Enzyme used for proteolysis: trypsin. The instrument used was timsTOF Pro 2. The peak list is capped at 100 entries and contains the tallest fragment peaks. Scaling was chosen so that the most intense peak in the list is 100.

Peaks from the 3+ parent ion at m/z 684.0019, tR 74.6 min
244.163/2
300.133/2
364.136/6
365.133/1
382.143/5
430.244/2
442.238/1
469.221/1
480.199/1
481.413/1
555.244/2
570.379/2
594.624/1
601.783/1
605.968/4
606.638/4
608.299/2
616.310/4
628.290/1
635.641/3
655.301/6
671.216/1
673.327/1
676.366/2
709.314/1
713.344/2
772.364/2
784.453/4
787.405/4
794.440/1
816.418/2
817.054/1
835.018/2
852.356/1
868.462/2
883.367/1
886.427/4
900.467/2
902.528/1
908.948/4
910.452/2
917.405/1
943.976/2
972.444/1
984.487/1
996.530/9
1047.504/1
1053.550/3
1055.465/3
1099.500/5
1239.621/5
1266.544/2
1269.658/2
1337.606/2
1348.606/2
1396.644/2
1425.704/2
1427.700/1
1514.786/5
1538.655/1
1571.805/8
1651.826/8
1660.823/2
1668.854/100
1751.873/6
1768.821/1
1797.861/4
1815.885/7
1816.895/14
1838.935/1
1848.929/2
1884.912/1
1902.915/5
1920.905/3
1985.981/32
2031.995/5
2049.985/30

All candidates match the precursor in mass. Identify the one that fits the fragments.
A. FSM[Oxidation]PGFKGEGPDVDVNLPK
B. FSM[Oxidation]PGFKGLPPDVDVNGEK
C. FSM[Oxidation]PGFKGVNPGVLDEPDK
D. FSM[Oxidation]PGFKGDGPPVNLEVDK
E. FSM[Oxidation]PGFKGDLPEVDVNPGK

Answer: A (FSM[Oxidation]PGFKGEGPDVDVNLPK). Matched ions (b and y): 12 for A, 8 for B, 7 for C, 7 for D and 7 for E.

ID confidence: 99%
Matched peaks: 244.163: y2, 784.453: y7, 996.530: y9, 1053.550: y10, 1239.621: y12, 1514.786: y14, 1571.805: y15, 1668.854: y16, 1815.885: y17, 605.968: y17³⁺, 1902.915: y18, 382.143: b3, 1266.544: b12, 1651.826: y16-NH3, 1797.861: y17-H2O, 1884.912: y18-H2O, 364.136: b3-H2O, 2049.985: parent, 430.244: int PGFK, 616.310: int PGFKGE, 1816.895: y17+i